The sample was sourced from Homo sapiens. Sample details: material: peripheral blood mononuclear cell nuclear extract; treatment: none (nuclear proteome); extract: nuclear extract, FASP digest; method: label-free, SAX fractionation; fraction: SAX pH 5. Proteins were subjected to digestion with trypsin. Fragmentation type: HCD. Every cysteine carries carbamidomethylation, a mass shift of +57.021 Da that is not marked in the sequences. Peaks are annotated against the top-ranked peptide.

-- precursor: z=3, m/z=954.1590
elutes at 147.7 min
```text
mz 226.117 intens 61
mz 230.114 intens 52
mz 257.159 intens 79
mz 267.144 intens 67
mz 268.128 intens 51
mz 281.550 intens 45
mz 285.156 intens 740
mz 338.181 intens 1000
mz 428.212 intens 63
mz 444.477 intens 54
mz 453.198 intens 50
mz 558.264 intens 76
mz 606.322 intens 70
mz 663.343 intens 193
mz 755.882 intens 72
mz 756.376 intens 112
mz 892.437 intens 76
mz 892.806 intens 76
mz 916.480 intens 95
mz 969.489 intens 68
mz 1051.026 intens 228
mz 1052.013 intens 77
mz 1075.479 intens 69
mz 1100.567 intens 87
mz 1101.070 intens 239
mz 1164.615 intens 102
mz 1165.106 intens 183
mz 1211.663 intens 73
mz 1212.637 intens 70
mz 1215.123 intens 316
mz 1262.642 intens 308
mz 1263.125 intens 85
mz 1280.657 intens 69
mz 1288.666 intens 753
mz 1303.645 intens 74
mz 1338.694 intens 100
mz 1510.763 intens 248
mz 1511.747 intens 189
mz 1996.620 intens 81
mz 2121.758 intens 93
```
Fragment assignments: 230.114 -> int(TQ), 257.159 -> a3, 267.144 -> b3-H2O, 268.128 -> b3-NH3, 285.156 -> b3, 338.181 -> y2, 428.212 -> int(KPSD), 606.322 -> y9 2+, 663.343 -> y5, 755.882 -> y12 2+, 969.489 -> y16 2+, 1051.026 -> y17 2+, 1100.567 -> y18 2+, 1164.615 -> y19 2+, 1211.663 -> y9, 1215.123 -> y20 2+, 1288.666 -> y21 2+, 1510.763 -> y12
Likeliest peptide: NAVFTQVYEGLKPSDKYEKPLDYR
Probability correct: 90%
Mods: none
Formula: C131H198N32O40
Theoretical neutral mass: 2859.4443 Da
Error: +3.8 ppm
Explained intensity: 65%
Bond coverage: 10 of 23